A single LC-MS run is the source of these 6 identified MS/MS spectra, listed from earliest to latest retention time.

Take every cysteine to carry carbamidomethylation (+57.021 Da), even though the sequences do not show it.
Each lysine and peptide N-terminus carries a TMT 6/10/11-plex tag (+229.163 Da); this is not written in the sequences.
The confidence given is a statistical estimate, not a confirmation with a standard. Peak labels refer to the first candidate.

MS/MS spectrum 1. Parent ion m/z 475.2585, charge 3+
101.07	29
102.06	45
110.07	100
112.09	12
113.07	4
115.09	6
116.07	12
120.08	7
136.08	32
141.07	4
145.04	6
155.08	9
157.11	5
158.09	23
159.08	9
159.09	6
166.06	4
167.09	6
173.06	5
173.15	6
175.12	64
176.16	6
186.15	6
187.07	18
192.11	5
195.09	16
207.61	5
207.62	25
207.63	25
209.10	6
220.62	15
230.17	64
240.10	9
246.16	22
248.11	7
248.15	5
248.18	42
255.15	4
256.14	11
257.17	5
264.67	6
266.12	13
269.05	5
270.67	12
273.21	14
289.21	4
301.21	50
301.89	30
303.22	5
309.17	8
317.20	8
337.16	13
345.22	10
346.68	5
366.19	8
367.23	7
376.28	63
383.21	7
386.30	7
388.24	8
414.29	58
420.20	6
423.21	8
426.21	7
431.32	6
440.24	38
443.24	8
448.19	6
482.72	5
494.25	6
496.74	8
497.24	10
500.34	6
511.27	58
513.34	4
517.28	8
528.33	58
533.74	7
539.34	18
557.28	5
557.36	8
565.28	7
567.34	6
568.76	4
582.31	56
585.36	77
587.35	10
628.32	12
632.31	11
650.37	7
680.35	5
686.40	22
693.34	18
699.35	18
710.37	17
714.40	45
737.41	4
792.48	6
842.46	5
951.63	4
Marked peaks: 175.12 [y1 +R], 246.16 [y2 +A], 383.21 [y3 +H], 192.11 [y3++], 440.24 [y4 +G], 220.62 [y4++], 511.27 [y5 +A], 256.14 [y5++], 582.31 [y6 +A], 710.37 [y7 +Q], 301.21 [b1 +A], 414.29 [b2 +L], 528.33 [b3 +N], 585.36 [b4 +G], 714.40 [b5 +E], 842.46 [b6 +Q], 157.11 [y1-H2O], 158.09 [y1-NH3], 366.19 [y3-NH3], 423.21 [y4-NH3], 494.25 [y5-NH3], 565.28 [y6-NH3], 693.34 [y7-NH3], 496.74 [y10-H2O++], 567.34 [b4-H2O], 273.21 [a1], 386.30 [a2], 500.34 [a3], 557.36 [a4], 686.40 [a5], 159.08 [int(GE-CO)], 167.09 [int(GH-CO)], 187.07 [int(GE)], 195.09 [int(GH)], 209.10 [int(HA)], 266.12 [int(AGH)], 337.16 [int(AAGH)], 101.07 [immonium Q], 102.06 [immonium E], 110.07 [immonium H], 112.09 [immonium R-NH3], 230.17 [cleaved tag], 497.24 [y10-H2O++ isotope]
Possible sequences:
#1 ALNGEQAAGHAR | 0.99
Molecular formula: C56[13C]4H99N20[15N]O19

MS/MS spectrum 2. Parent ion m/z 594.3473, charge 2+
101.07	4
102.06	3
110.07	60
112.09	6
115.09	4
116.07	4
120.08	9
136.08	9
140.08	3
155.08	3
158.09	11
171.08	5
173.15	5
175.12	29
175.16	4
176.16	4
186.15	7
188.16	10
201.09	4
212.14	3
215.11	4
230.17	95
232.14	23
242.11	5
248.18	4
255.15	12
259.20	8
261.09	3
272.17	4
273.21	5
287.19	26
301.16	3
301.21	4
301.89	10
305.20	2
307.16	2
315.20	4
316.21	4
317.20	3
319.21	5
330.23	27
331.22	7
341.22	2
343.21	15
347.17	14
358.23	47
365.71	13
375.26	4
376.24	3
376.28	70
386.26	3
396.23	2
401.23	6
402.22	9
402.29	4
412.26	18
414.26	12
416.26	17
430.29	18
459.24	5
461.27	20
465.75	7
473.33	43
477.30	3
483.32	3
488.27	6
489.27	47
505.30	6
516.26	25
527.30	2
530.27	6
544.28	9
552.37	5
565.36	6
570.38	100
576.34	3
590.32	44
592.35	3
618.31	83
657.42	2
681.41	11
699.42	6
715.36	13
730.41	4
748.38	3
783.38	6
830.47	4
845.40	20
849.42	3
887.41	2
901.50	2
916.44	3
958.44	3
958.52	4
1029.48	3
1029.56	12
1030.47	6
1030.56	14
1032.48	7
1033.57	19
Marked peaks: 376.28 [y1 +K], 473.33 [y2 +P], 570.38 [y3 +P], 699.42 [y4 +E], 830.47 [y5 +M], 901.50 [y6 +A], 287.19 [b1 +G], 358.23 [b2 +A], 489.27 [b3 +M], 618.31 [b4 +E], 715.36 [b5 +P], 552.37 [y3-H2O], 681.41 [y4-H2O], 259.20 [a1], 330.23 [a2], 461.27 [a3], 590.32 [a4], 102.06 [immonium E], 230.17 [cleaved tag]
Possible sequences:
#1 GAMEPPK | 0.99
Molecular formula: C47[13C]8H92N10[15N]2O14S

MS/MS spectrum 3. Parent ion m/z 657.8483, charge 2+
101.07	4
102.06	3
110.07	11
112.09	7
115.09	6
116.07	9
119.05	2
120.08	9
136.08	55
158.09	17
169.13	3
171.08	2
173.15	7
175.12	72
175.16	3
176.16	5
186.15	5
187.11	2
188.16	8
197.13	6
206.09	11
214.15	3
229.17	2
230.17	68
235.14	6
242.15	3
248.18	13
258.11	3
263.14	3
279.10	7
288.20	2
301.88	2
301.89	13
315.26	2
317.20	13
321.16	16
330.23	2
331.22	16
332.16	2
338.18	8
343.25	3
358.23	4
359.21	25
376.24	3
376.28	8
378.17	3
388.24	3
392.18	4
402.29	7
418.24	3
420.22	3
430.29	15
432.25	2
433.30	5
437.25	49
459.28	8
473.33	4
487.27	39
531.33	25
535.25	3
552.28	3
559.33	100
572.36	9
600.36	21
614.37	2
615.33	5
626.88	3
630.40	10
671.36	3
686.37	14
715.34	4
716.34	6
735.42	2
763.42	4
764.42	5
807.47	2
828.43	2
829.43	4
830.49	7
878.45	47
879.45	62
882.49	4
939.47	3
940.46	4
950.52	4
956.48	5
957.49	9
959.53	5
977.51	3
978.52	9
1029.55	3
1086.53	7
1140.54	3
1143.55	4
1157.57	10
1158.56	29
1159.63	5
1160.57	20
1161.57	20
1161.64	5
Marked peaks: 175.12 [y1 +R], 338.18 [y2 +Y], 437.25 [y3 +V], 552.28 [y4 +D], 715.34 [y5 +Y], 828.43 [y6 +I], 956.48 [y7 +Q], 359.21 [b1 +E], 487.27 [b2 +Q], 600.36 [b3 +I], 763.42 [b4 +Y], 878.45 [b5 +D], 977.51 [b6 +V], 158.09 [y1-NH3], 321.16 [y2-NH3], 420.22 [y3-NH3], 535.25 [y4-NH3], 331.22 [a1], 459.28 [a2], 572.36 [a3], 735.42 [a4], 378.17 [int(YDV)], 392.18 [int(IYD)], 101.07 [immonium Q], 102.06 [immonium E], 112.09 [immonium R-NH3], 136.08 [immonium Y], 230.17 [cleaved tag]
Possible sequences:
#1 EQIYDVYR | 0.99
Molecular formula: C57[13C]4H92N13[15N]O18

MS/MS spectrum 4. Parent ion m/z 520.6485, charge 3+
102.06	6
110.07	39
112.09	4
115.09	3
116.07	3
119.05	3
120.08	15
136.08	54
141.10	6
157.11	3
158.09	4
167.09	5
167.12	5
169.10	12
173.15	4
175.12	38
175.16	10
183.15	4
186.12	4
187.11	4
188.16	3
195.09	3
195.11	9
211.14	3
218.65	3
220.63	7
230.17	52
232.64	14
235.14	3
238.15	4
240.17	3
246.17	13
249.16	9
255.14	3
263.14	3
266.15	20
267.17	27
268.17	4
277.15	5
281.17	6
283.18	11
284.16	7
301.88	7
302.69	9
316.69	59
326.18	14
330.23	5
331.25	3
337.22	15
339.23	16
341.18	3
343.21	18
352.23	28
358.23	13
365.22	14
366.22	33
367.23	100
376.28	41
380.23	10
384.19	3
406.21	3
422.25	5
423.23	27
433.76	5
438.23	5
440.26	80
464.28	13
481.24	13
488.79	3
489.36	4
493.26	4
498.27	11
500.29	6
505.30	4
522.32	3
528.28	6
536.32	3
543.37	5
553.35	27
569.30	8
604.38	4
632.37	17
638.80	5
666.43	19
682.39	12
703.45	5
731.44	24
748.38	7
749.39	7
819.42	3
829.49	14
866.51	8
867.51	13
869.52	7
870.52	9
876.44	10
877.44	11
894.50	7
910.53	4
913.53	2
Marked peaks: 175.12 [y1 +R], 343.21 [y3 +PA], 440.26 [y4 +P], 220.63 [y4++], 553.35 [y5 +L], 666.43 [y6 +L], 829.49 [y7 +Y], 367.23 [b1 +H], 464.28 [b2 +P], 232.64 [b2++], 281.17 [b3++ +P], 632.37 [b4 +A], 316.69 [b4++], 731.44 [b5 +V], 366.22 [b5++], 894.50 [b6 +Y], 157.11 [y1-H2O], 158.09 [y1-NH3], 326.18 [y3-NH3], 422.25 [y4-H2O], 423.23 [y4-NH3], 536.32 [y5-NH3], 339.23 [a1], 604.38 [a4], 703.45 [a5], 866.51 [a6], 141.10 [int(PA-CO)], 167.12 [int(PP-CO)], 169.10 [int(PA)], 183.15 [int(LP-CO)], 195.11 [int(PP)], 211.14 [int(LP)], 235.14 [int(VY-CO)], 249.16 [int(YL-CO)], 263.14 [int(VY)], 266.15 [int(PPA)], 268.17 [int(PAV)], 277.15 [int(YL)], 365.22 [int(PPAV)], 528.28 [int(PPAVY)], 110.07 [immonium H], 112.09 [immonium R-NH3], 136.08 [immonium Y], 230.17 [cleaved tag]
Possible sequences:
#1 HPPAVYLLPPAR | 0.99
Molecular formula: C72[13C]4H119N18[15N]O16

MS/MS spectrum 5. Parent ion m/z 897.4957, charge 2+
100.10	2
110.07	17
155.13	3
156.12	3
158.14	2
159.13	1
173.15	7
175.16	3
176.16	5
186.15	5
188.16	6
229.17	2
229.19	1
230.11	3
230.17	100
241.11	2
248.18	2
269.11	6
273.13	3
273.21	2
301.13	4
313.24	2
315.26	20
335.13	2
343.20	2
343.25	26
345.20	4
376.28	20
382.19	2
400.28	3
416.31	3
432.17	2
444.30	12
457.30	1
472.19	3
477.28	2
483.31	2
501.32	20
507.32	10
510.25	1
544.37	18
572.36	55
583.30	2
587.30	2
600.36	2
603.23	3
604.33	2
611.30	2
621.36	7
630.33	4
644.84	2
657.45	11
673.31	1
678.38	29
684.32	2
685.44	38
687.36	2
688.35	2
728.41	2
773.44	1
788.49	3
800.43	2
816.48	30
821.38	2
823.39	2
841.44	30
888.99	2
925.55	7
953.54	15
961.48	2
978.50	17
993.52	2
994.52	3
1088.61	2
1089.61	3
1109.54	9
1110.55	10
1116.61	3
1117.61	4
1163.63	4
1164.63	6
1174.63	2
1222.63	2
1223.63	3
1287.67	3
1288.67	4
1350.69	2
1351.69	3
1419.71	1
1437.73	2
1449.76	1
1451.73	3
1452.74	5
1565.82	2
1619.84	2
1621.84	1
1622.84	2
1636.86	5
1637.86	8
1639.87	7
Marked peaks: 376.28 [y1 +K], 507.32 [y2 +M], 621.36 [y3 +N], 678.38 [y4 +G], 841.44 [y5 +Y], 978.50 [y6 +H], 1109.54 [y7 +M], 1222.63 [y8 +I], 1350.69 [y10 +GA], 1451.73 [y11 +T], 343.25 [b1 +L], 444.30 [b2 +T], 501.32 [b3 +G], 572.36 [b4 +A], 685.44 [b5 +I], 816.48 [b6 +M], 953.54 [b7 +H], 477.28 [b7++], 1116.61 [b8 +Y], 1287.67 [b10 +GN], 604.33 [y3-NH3], 961.48 [y6-NH3], 483.31 [b3-H2O], 315.26 [a1], 416.31 [a2], 544.37 [a4], 657.45 [a5], 788.49 [a6], 925.55 [a7], 1088.61 [a8], 888.99 [parent-NH3++], 230.11 [int(TGA)], 241.11 [int(MH-CO)], 269.11 [int(MH)], 273.13 [int(HY-CO)], 301.13 [int(HY)], 335.13 [int(YGN)], 343.20 [int(TGAI)], 382.19 [int(IMH)], 432.17 [int(MHY)], 472.19 [int(HYGN)], 110.07 [immonium H], 230.17 [cleaved tag], 1110.55 [y7 isotope], 1117.61 [b8 isotope], 1223.63 [y8 isotope], 1288.67 [b10 isotope]
Possible sequences:
#1 LTGAIMHYGNMK | 0.99
Molecular formula: C74[13C]8H134N18[15N]2O20S2

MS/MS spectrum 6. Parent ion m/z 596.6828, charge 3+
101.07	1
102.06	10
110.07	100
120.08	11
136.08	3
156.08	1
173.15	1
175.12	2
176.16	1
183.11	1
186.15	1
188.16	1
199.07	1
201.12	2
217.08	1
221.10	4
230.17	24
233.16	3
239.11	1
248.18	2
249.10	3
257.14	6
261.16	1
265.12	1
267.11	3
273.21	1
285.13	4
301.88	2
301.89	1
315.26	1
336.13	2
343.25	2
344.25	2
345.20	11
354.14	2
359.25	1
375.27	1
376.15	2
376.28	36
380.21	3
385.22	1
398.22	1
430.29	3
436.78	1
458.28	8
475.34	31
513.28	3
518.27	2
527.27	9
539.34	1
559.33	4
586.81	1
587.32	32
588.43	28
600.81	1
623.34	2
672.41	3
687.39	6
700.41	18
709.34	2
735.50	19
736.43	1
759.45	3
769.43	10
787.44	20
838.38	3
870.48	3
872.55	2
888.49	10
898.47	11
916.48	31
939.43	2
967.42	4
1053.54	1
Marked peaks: 376.28 [y1 +K], 475.34 [y2 +V], 588.43 [y3 +L], 735.50 [y4 +F], 872.55 [y5 +H], 436.78 [y5++], 345.20 [b1 +D], 458.28 [b2 +I], 587.32 [b3 +E], 700.41 [b4 +L], 787.44 [b5 +S], 916.48 [b6 +E], 1053.54 [b7 +H], 527.27 [b7++], 600.81 [b8++ +F], 359.25 [y1-NH3], 769.43 [b5-H2O], 898.47 [b6-H2O], 518.27 [b7-H2O++], 430.29 [a2], 559.33 [a3], 672.41 [a4], 759.45 [a5], 888.49 [a6], 183.11 [int(LS-H2O)], 199.07 [int(SE-H2O)], 201.12 [int(LS)], 217.08 [int(SE)], 233.16 [int(FL-CO)], 239.11 [int(EH-CO)], 249.10 [int(EH-H2O)], 257.14 [int(HF-CO)], 261.16 [int(FL)], 267.11 [int(EH)], 285.13 [int(HF)], 336.13 [int(SEH-H2O)], 354.14 [int(SEH)], 398.22 [int(HFL)], 102.06 [immonium E], 110.07 [immonium H], 120.08 [immonium F], 230.17 [cleaved tag]
Possible sequences:
#1 DIELSEHFLVK | 0.99
Molecular formula: C77[13C]8H136N16[15N]2O23

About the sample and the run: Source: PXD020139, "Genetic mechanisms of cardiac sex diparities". This one is from Mus musculus. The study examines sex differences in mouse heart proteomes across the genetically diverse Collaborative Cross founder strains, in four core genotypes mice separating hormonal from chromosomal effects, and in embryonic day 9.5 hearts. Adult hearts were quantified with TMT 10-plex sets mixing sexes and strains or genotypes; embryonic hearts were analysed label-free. Hearts lysed with or without subcellular fractionation, reduced (TCEP), alkylated (CAM), methanol/chloroform precipitated, trypsin digested, TMT 10-plex labelled (adult) or label-free (e9.5), StageTip or high-pH reversed-phase fractionated into 10 fractions, LC-MS/MS on Q Exactive HF. Recorded for this sample: material: heart; mixed conditions: sexes and strains or genotypes in one TMT set; fraction: 3. Digestion enzyme: trypsin. Spectra were acquired by HCD fragmentation; the instrument was Q Exactive HF.